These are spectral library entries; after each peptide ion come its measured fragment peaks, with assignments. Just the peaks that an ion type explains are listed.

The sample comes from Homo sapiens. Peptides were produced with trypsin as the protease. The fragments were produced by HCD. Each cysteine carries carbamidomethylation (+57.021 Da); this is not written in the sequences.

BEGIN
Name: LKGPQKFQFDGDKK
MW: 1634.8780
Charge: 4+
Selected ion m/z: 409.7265
120.080   224 [F immonium]
127.086   115 [int GP-CO]
129.102   1000 [y1-H2O]
129.594   30 [y2-NH3++]
130.086   85 [y1-NH3]
138.107   22 [y2++]
147.113   105 [y1]
155.081   65 [int GP]
224.131   91 [y4++]
225.160   22 [b2-NH3]
226.118   79 [int PQ]
242.186   35 [b2]
244.128   30 [int DK]
257.196   41 [y2-H2O]
258.180   21 [y2-NH3]
263.102   20 [int FD]
275.207   224 [y2]
276.134   50 [int FQ]
283.140   62 [int GPQ]
354.213   22 [int PQK]
390.234   27 [y3]
404.229   23 [int QKF]
429.243   22 [y4-H2O]
435.150   36 [int FDGD]
446.565   38 [y11+++]
447.255   164 [y4]
508.271   22 [y13+++]
544.270   23 [y5-H2O]
556.789   20 [y9++]
562.282   133 [y5]
611.813   29 [y10-H2O++]
612.307   64 [y10-NH3++]
688.849   17 [y12-H2O++]
697.855   46 [y12++]
709.350   110 [y6]
820.382   48 [y7-NH3]
837.408   36 [y7]
984.477   48 [y8]
END
Confidence in the match: 99%